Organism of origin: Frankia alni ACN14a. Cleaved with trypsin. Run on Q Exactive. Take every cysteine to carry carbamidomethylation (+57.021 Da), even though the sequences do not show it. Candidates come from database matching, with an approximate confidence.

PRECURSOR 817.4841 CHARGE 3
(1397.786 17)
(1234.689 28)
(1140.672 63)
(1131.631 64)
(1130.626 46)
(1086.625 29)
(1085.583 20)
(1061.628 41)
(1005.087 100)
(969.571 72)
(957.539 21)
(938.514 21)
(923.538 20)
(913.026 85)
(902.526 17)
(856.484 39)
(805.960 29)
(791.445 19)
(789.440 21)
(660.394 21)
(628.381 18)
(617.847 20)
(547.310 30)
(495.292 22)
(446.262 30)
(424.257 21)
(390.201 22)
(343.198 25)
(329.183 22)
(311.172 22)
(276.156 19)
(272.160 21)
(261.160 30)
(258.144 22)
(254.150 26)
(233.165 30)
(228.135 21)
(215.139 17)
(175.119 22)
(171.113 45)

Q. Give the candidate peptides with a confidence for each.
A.
- AVGTLAIITGRPVDALLELTGLEK (90%)

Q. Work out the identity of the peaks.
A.
y2	276.156
y4	446.262
y5	547.310
y6	660.394
y7	789.440
y8	902.526
y13	1397.786
y15^2+	805.960
y16^2+	856.484
y17^2+	913.026
y18^2+	969.571
y19^2+	1005.087
y20^2+	1061.628
y22^2+	1140.672
b2	171.113
b3	228.135
b4	329.183
y2-H2O	258.144
b4-H2O	311.172
b5-H2O	424.257
b6-H2O	495.292
int(TL)	215.139
int(GTL-H2O)	254.150
int(GTL)	272.160
int(GTLA)	343.198

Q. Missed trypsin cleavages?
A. No.

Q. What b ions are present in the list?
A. b2, b3 and b4.